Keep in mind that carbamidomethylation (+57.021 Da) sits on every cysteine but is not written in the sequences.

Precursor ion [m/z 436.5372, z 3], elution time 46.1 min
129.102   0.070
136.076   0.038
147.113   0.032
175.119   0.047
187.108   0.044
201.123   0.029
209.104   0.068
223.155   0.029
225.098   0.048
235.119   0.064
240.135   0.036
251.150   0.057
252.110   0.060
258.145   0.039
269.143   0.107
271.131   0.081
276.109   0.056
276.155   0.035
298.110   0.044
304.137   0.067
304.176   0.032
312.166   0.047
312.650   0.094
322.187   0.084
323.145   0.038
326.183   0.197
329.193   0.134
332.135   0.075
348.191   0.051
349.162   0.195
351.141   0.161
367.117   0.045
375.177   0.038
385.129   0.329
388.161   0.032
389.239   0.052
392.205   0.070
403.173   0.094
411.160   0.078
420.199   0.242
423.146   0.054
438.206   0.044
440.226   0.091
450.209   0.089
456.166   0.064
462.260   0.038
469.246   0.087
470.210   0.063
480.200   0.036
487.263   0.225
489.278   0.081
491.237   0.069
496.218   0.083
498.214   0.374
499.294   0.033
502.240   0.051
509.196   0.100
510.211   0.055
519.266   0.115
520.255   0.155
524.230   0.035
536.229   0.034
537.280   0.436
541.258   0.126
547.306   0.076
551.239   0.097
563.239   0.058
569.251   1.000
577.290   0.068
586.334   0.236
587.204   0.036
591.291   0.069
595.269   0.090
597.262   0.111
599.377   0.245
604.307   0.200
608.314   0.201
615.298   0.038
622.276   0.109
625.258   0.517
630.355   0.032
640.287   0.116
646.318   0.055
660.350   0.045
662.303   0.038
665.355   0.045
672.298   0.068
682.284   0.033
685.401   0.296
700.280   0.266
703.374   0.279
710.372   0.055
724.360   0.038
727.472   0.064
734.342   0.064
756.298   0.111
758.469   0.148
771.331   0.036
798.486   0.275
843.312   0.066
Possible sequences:
1. SCHLAMAPNHAV (0.99)
Calculated mass: 1306.5911 Da
Explained intensity: 35%
Backbone bonds with an ion: 7 of 11
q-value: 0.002
Neutral mass: 1306.590 Da
Cleavage: one end was not made by the enzyme
Annotation:
b5	569.251
y5	537.280
b4	498.214
b3	385.129
int. APNH	420.199
y6	608.314
y3	326.183
int. PNH	349.162
y5-17	520.255
a5	541.258
y5(2+)	269.143
b5-18	551.239
y4	440.226
int. HLA	322.187
y6-17	591.291
b3-18	367.117
int. NHA	323.145
b4-18	480.200
b7	771.331
b6-18	682.284

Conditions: The biological material was derived from Homo sapiens. Recorded for this sample: material: synovial tissue biopsy; clinical group: rheumatoid arthritis, lymphoid pathotype; treatment: none (treatment-naive); extract: total proteome. Protein digestion was performed with trypsin. The measurements were made on Q Exactive.